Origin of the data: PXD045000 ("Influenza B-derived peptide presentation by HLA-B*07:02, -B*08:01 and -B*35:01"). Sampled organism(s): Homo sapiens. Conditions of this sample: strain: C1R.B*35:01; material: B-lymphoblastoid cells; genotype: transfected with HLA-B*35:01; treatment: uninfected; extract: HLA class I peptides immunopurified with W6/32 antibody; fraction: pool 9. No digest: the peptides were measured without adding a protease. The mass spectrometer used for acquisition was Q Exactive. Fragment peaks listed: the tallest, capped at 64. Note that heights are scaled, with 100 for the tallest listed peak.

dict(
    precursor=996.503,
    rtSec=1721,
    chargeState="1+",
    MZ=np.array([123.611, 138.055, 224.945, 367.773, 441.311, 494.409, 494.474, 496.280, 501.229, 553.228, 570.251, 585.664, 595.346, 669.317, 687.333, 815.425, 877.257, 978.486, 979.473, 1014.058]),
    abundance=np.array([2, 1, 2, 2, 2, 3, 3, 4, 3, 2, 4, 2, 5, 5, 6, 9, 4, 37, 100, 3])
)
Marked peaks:
| m/z | ion |
|---|---|
| 496.280 | y4 |
| 595.346 | y5 |
| 501.229 | b5 |
| 687.333 | b7 |
| 815.425 | b8 |
| 570.251 | b6-H2O |
| 669.317 | b7-H2O |
| 978.486 | p-H2O |
| 979.473 | p-NH3 |
Interpretation: QASDVSVKY
Assignment confidence: near certain, 98%
Molecular formula: C43H69N11O16 | Calculated mass: 995.4924 Da | Share of listed intensity explained: 87% | Cleavages seen: 4 of 8 | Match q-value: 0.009 | From protein: Nucleoprotein TPR (TPR, P12270) | Organism: Homo sapiens | Stretches of unproven order: Q1-D4, S6-V7